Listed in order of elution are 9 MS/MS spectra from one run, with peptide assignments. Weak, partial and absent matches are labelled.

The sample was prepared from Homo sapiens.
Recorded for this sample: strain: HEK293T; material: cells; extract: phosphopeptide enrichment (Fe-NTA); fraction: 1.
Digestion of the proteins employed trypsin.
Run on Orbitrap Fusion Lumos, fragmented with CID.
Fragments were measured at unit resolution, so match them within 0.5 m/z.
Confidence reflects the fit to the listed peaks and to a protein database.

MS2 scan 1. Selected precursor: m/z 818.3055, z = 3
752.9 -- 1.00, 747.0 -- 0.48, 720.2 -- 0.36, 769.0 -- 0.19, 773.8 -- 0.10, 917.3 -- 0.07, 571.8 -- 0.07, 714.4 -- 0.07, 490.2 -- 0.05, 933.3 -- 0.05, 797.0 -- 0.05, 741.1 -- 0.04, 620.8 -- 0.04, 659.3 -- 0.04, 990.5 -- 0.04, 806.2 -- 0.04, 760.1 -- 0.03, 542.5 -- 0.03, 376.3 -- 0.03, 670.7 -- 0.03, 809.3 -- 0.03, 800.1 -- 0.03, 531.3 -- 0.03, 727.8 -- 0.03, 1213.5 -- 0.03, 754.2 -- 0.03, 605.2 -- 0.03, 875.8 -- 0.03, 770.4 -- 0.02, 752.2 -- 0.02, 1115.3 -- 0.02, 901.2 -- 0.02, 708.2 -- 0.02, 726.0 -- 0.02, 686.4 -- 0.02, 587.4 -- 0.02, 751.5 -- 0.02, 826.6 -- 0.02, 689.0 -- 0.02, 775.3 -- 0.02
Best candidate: (tmt)-SDVQEES(ph)EGS(ph)DT(ph)DDNK(tmt), 0.90
Mass error: -2.6 ppm
Intensity explained: 34%
Source protein: Tyrosine-protein kinase BAZ1B (BAZ1B, Q9UIG0)
Species: Homo sapiens
Measured neutral mass: 2451.895 Da
Peak annotations: {"y4": 720.2, "y10++": 769.0, "b6": 917.3, "y8-H3PO4++": 571.8, "y2": 490.2, "b14-H3PO4++": 933.3, "y8++": 620.8, "b4": 659.3, "b15-H3PO4++": 990.5, "y1": 376.3, "b3": 531.3, "b11-H3PO4++": 727.8, "b8": 1213.5, "y3": 605.2, "b13-H3PO4++": 875.8, "b5-H2O": 770.4, "b8-H3PO4": 1115.3}

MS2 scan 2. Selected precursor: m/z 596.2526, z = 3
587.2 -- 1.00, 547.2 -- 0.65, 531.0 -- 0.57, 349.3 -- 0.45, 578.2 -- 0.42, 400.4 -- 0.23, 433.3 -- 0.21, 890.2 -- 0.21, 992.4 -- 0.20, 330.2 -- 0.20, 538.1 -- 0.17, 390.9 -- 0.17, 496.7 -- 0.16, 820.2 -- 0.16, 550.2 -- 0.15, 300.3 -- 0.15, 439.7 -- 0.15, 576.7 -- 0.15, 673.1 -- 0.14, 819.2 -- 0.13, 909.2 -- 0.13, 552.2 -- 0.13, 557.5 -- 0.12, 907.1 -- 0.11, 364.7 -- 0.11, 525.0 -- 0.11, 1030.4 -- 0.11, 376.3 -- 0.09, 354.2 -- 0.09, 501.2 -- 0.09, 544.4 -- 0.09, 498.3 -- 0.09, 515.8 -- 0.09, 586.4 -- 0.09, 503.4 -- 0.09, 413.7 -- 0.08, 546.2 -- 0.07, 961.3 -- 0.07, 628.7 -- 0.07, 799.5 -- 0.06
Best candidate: (tmt)-GSET(ph)PGAT(ph)PGS(ph)K(tmt), 0.80 or (tmt)-GS(ph)ETPGAT(ph)PGS(ph)K(tmt), 0.15
Source protein: Splicing factor 3B subunit 1 (SF3B1, O75533)
Species: Homo sapiens
Measured neutral mass: 1785.736 Da
Peak annotations, assuming the first: {"y4++": 349.3, "b8-H3PO4": 992.4, "y5-H3PO4++": 390.9, "b8-H3PO4++": 496.7, "y5++": 439.7, "b7": 909.2, "y8++": 552.2, "y1": 376.3, "b4-H3PO4": 586.4}

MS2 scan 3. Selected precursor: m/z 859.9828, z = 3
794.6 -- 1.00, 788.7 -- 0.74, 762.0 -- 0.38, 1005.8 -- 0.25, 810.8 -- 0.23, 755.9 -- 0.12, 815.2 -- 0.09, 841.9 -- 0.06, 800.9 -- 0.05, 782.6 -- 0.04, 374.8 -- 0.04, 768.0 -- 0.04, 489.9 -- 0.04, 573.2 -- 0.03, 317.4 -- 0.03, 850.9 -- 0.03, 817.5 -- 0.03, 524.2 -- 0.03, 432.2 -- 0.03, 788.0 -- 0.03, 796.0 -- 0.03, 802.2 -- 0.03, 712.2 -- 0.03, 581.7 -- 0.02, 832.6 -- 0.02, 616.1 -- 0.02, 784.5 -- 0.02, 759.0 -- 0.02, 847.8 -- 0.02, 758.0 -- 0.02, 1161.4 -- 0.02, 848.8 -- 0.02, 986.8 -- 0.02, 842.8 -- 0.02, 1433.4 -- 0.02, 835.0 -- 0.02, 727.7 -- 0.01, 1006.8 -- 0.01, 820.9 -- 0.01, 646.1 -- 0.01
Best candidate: (tmt)-EMS(ph)SDS(ph)EYDS(ph)DDDRTK(tmt), 0.40 or (tmt)-EMSS(ph)DS(ph)EYDS(ph)DDDRTK(tmt), 0.35 or (tmt)-EMS(ph)S(ph)DSEYDS(ph)DDDRTK(tmt), 0.10
Source protein: Eukaryotic translation initiation factor 5B (EIF5B, O60841)
Species: Homo sapiens
Measured neutral mass: 2576.927 Da
Peak annotations, assuming the first: {"b10++": 800.9, "y4++": 374.8, "y10-H2O++": 768.0, "y6++": 489.9, "y7++": 573.2, "y3++": 317.4, "y7-H3PO4++": 524.2, "y5++": 432.2, "y9++": 712.2, "y8-H3PO4++": 581.7, "b9": 1433.4}

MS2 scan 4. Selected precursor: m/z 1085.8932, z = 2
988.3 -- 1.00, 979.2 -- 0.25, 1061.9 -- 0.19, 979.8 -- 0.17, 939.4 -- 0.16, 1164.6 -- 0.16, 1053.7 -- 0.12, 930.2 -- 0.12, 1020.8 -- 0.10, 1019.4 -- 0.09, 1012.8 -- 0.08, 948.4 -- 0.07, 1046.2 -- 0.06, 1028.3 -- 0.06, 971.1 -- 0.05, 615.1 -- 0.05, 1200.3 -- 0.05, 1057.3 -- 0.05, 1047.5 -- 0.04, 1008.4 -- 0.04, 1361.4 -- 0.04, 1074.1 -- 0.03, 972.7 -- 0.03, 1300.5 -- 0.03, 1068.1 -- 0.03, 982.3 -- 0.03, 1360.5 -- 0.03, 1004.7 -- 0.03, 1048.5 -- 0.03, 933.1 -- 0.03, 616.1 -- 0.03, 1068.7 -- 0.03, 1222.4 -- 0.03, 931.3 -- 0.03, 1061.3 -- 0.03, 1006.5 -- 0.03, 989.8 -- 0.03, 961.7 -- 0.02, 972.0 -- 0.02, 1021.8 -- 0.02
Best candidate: (tmt)-SS(ph)DEENGPPS(ph)S(ph)PDLDR, 0.30 or (tmt)-S(ph)SDEENGPPS(ph)S(ph)PDLDR, 0.30
Measured neutral mass: 2169.772 Da
Peak annotations, assuming the first: {"b7-H3PO4": 930.2, "y8": 1046.2, "b6": 971.1, "y5": 615.1, "y10": 1200.3, "a10": 1361.4, "b9": 1222.4, "b7-H3PO4 isotope": 931.3, "b6 isotope": 972.0}

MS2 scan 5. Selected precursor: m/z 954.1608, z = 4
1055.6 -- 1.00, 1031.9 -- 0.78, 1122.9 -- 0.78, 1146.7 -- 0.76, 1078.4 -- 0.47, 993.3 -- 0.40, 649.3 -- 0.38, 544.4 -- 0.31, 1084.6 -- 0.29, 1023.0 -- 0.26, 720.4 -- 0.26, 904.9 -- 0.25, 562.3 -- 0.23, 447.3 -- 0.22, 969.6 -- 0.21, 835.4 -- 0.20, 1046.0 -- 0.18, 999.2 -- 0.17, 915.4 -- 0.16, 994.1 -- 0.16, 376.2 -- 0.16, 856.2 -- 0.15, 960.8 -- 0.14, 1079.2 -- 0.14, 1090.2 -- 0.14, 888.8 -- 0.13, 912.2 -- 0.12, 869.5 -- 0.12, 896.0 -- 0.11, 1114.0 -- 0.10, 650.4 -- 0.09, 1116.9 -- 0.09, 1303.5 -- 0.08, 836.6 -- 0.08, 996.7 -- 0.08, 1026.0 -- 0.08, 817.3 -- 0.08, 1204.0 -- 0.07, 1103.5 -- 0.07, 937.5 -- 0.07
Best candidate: (tmt)-S(ph)RGEQEGDEEEEGHIVDAEAEEGDADASDAK(tmt) at M+1, 0.90
Intensity explained: 76%
Source protein: DNA-directed RNA polymerase I subunit RPA1 (POLR1A, O95602)
Species: Homo sapiens
Measured neutral mass: 3812.614 Da (M+1 peak)
Peak annotations: {"b27+++": 1055.6, "b26+++": 1031.9, "b29+++": 1122.9, "b30+++": 1146.7, "y9": 1078.4, "b25+++": 993.3, "y4": 649.3, "b28+++": 1084.6, "b27-H3PO4+++": 1023.0, "y5": 720.4, "y3": 562.3, "y2": 447.3, "b24+++": 969.6, "y6": 835.4, "b16++": 1046.0, "y1": 376.2, "b18-H3PO4++ or b29-H3PO4+++": 1090.2, "b21+++": 869.5, "y4 isotope": 650.4, "b21++": 1303.5, "y6 isotope": 836.6, "y6-H2O": 817.3, "b17++": 1103.5}

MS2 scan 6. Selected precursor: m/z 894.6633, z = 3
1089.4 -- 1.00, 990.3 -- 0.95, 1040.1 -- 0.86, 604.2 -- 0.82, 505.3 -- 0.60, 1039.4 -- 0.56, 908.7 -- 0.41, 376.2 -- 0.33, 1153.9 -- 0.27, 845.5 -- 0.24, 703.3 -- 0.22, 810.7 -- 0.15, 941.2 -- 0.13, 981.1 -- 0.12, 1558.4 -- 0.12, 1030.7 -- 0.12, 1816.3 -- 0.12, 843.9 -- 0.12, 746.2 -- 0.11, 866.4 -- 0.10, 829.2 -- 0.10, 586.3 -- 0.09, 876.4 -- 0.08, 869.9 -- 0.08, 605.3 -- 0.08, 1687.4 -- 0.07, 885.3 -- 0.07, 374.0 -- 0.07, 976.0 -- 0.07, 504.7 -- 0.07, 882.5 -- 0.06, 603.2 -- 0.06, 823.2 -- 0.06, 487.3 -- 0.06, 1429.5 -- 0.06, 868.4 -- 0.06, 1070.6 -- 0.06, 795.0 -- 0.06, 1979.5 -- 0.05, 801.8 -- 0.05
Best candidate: (tmt)-TADS(ph)S(ph)S(ph)S(ph)EDEEEYVVEK(tmt), 0.60 or (tmt)-T(ph)ADSS(ph)S(ph)S(ph)EDEEEYVVEK(tmt), 0.15 or (tmt)-T(ph)ADS(ph)S(ph)SS(ph)EDEEEYVVEK(tmt), 0.10 or (tmt)-T(ph)ADS(ph)S(ph)S(ph)SEDEEEYVVEK(tmt), 0.05
Source protein: Chromobox protein homolog 5 (CBX5, P45973)
Species: Homo sapiens
Measured neutral mass: 2680.968 Da
Peak annotations, assuming the first: {"b15++": 1089.4, "b13++": 990.3, "b14++": 1040.1, "y3": 604.2, "y2": 505.3, "b12++": 908.7, "y1": 376.2, "b16++": 1153.9, "y4": 703.3, "b13-H3PO4++": 941.2, "b13-H2O++": 981.1, "b10": 1558.4, "b14-H2O++": 1030.7, "b12": 1816.3, "b11++": 843.9, "y5": 866.4, "y3-H2O or b4-H3PO4": 586.3, "y3 isotope": 605.3, "b11": 1687.4, "a2": 374.0, "a5": 823.2, "y2-H2O": 487.3, "b9": 1429.5, "b11-H3PO4++": 795.0, "b13": 1979.5}

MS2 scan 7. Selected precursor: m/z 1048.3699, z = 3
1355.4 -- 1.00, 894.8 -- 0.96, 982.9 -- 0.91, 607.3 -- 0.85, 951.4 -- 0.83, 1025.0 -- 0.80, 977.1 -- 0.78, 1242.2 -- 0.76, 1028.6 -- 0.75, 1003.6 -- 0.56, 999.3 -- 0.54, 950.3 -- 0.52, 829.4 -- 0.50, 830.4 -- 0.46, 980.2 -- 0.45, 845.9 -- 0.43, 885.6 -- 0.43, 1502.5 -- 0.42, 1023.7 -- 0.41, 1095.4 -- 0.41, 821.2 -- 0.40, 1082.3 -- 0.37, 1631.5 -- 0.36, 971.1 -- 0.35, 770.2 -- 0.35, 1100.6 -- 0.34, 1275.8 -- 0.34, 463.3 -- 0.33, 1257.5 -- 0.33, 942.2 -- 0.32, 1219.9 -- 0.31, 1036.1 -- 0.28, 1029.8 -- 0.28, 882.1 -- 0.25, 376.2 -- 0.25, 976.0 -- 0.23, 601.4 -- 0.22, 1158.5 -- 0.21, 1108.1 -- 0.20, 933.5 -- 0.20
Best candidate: (tmt)-DS(ph)GS(ph)DEDFLM(ox)EDDDDS(ph)DYGSSK(tmt), 0.95
Mass error: +0.8 ppm
Intensity explained: 56%
Source protein: Nuclear ubiquitous casein and cyclin-dependent kinase substrate 1 (NUCKS1, Q9H1E3)
Species: Homo sapiens
Measured neutral mass: 3142.088 Da
Peak annotations: {"b9": 1355.4, "y13++": 894.8, "y4": 607.3, "y14++": 951.4, "y15++": 1025.0, "b8": 1242.2, "b6": 980.2, "y13-H3PO4++": 845.9, "y6": 885.6, "b10": 1502.5, "b7": 1095.4, "y12++": 821.2, "y16++": 1082.3, "b11": 1631.5, "y5": 770.2, "y2": 463.3, "b9-H3PO4": 1257.5, "b18-H3PO4++": 1219.9, "b13-H3PO4++ or b6-H3PO4": 882.1, "y1": 376.2, "y15-H3PO4++": 976.0}

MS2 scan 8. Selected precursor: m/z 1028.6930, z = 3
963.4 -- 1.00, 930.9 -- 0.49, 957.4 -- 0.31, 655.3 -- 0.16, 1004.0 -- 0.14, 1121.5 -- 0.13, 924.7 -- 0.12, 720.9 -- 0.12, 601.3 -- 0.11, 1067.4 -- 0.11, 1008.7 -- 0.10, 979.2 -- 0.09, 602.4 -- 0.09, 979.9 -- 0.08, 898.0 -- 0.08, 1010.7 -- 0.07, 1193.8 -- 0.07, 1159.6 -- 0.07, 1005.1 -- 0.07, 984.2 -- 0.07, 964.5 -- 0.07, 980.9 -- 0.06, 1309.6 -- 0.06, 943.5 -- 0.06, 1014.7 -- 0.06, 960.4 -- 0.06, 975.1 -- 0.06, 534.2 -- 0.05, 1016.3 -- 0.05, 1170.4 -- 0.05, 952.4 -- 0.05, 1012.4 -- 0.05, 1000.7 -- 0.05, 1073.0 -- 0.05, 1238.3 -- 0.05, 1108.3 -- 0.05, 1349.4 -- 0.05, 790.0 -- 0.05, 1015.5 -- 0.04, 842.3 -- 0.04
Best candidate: (tmt)-IHDLEDDLEMS(ph)S(ph)DAS(ph)DAS(ph)GEEGGR, 0.55
Measured neutral mass: 3083.057 Da
Peak annotations: {"y9": 957.4, "b9++": 655.3, "b10++": 720.9, "b7": 1067.4, "b9": 1309.6, "y17-H3PO4++": 960.4, "b7++": 534.2, "b6": 952.4, "b16-H3PO4++": 1073.0, "b17-H3PO4++": 1108.3, "b21-H3PO4++": 1349.4, "y8": 842.3}

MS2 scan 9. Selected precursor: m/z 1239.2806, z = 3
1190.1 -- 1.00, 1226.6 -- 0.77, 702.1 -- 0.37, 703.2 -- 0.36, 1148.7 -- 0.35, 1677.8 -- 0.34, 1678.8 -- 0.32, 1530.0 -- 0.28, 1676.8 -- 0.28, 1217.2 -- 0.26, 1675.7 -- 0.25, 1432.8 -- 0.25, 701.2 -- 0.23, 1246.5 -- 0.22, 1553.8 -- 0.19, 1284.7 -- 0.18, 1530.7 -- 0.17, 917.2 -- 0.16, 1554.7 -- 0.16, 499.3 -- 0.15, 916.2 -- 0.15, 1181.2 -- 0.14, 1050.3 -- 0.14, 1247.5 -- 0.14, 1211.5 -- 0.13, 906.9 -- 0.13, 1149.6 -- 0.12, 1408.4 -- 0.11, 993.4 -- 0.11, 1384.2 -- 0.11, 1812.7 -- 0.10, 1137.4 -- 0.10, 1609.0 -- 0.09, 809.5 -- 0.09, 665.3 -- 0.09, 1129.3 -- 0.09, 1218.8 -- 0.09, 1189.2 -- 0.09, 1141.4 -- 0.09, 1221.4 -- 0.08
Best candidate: (tmt)-VGLPS(ph)PSSLVPGSSSQLSGNGNSGTSGPSGSTTSK(tmt) at M+2, 0.45 or (tmt)-VGLPS(ph)PSSLVPGSSSQLSGN(deam)GNSGTSGPSGSTTSK(tmt) at M+1, 0.25 or (tmt)-VGLPSPS(ph)SLVPGSSSQLSGNGNSGTSGPSGSTTSK(tmt) at M+2, 0.10
Measured neutral mass: 3714.820 Da (M+2 peak)
Peak annotations, assuming the first: {"b24-H3PO4++": 1190.1, "b10-H3PO4 or y23-H2O++": 1148.7, "b30-H3PO4++": 1432.8, "b10": 1246.5, "y15": 1553.8, "y15 isotope": 1554.7, "b3": 499.3, "y9": 1050.3, "b10 isotope": 1247.5, "y18++": 906.9, "y8": 993.4, "y28++": 1384.2, "y10": 1137.4, "y6": 809.5, "y4": 665.3, "y11-NH3": 1221.4}